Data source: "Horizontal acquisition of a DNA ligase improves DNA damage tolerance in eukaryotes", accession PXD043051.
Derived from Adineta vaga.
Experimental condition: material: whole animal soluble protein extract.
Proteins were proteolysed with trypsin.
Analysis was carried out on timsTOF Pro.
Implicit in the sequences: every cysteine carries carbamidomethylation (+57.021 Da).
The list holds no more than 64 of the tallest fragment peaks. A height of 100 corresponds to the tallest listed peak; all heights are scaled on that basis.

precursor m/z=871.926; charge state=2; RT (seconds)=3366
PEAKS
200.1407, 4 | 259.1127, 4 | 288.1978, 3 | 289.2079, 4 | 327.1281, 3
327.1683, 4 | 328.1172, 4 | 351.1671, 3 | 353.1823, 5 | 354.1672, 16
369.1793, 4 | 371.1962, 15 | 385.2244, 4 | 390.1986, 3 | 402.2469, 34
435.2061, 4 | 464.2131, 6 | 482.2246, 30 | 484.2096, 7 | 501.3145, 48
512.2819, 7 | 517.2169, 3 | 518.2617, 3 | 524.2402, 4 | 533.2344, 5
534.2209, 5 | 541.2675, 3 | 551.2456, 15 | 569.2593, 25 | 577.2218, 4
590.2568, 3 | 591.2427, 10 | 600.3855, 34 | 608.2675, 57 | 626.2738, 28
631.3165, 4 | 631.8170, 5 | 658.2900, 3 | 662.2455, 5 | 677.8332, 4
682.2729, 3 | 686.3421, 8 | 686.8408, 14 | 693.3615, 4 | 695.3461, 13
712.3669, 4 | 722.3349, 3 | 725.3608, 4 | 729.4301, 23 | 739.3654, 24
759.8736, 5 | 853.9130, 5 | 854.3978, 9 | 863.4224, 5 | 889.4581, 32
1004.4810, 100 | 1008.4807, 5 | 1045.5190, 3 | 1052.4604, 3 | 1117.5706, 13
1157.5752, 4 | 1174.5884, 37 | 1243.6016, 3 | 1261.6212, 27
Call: (pyro)-ELEQSGIDCEVVNLR (confidence 0.75); else other (confidence 0.25)
Fragment assignments: 402.25 -> y_3, 501.31 -> y_4, 600.39 -> y_5, 729.43 -> y_6, 889.46 -> y_7, 1004.48 -> y_8, 1117.57 -> y_9, 1174.59 -> y_10, 1261.62 -> y_11, 631.32 -> y_11++, 695.35 -> y_12++, 759.87 -> y_13++, 354.17 -> b_3, 482.22 -> b_4, 569.26 -> b_5, 626.27 -> b_6, 739.37 -> b_7, 854.40 -> b_8, 385.22 -> y_3-NH3, 1157.58 -> y_10-NH3, 1243.60 -> y_11-H2O, 686.34 -> y_12-H2O++, 686.84 -> y_12-NH3++, 464.21 -> b_4-H2O, 551.25 -> b_5-H2O, 608.27 -> b_6-H2O, 722.33 -> b_7-NH3, 541.27 -> a_5, 863.42 -> precursor-NH3++, 353.18 -> int. LEQ-H2O, 371.20 -> int. LEQ, 631.82 -> y_11++ 13C